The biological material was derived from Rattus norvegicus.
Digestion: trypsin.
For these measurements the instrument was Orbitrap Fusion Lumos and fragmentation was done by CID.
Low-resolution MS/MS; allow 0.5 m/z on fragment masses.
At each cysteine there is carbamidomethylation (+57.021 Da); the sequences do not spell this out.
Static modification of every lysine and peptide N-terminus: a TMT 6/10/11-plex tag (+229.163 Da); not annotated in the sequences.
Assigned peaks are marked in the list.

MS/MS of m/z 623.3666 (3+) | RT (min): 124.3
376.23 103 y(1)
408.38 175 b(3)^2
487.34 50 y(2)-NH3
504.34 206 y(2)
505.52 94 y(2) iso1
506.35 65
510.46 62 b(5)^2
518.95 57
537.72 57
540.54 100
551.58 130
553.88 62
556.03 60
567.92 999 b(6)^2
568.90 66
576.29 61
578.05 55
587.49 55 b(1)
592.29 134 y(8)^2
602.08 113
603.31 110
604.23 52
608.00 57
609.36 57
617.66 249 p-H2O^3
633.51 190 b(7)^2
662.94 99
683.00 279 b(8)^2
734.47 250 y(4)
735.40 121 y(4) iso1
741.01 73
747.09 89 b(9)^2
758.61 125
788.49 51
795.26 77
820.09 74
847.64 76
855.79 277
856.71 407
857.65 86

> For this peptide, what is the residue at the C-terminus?
K = lysine.

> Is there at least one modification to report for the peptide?
No.

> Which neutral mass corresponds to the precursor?
In daltons, 1867.078, from (m/z − 1.00728) × 3.

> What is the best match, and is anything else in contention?
KVEGFDMVQK
Confidence: 99%
Runners-up: none found